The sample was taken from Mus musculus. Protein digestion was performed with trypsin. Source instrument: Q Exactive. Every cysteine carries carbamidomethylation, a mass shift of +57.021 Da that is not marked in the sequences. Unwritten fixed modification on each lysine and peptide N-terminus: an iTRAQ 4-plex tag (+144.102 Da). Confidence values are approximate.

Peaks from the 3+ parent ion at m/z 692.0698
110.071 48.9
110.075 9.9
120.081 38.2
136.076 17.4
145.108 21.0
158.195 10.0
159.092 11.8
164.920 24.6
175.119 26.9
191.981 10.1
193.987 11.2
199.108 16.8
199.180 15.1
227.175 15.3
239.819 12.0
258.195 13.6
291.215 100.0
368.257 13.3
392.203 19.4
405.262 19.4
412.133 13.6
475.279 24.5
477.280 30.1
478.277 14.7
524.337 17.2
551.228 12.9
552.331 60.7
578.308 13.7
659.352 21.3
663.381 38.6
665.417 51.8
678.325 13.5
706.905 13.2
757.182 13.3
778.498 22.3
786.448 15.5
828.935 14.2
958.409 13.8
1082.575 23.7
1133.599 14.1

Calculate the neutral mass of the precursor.
2073.188 Da, obtained as 3 × (m/z − 1.00728).

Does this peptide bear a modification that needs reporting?
No, none.

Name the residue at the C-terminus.
K, lysine.

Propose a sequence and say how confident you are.
- LFFILLTPANHSVADK | almost certain, 99%

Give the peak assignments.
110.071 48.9 imm H
110.075 9.9 unknown
120.081 38.2 imm F
136.076 17.4 unknown
145.108 21.0 whole tag
158.195 10.0 unknown
159.092 11.8 unknown
164.920 24.6 unknown
175.119 26.9 unknown
191.981 10.1 unknown
193.987 11.2 unknown
199.108 16.8 int. TP
199.180 15.1 int. IL-CO
227.175 15.3 int. IL
239.819 12.0 unknown
258.195 13.6 b1
291.215 100.0 y1
368.257 13.3 unknown
392.203 19.4 unknown
405.262 19.4 b2
412.133 13.6 unknown
475.279 24.5 unknown
477.280 30.1 y3
478.277 14.7 unknown
524.337 17.2 a3
551.228 12.9 unknown
552.331 60.7 b3
578.308 13.7 unknown
659.352 21.3 unknown
663.381 38.6 y5
665.417 51.8 b4
678.325 13.5 unknown
706.905 13.2 unknown
757.182 13.3 unknown
778.498 22.3 b5
786.448 15.5 unknown
828.935 14.2 unknown
958.409 13.8 unknown
1082.575 23.7 y9
1133.599 14.1 unknown

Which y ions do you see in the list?
y1, y3, y5 and y9.

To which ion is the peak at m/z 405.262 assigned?
m/z 405.262 is b2: the first 2 residues (LF), charge 1+.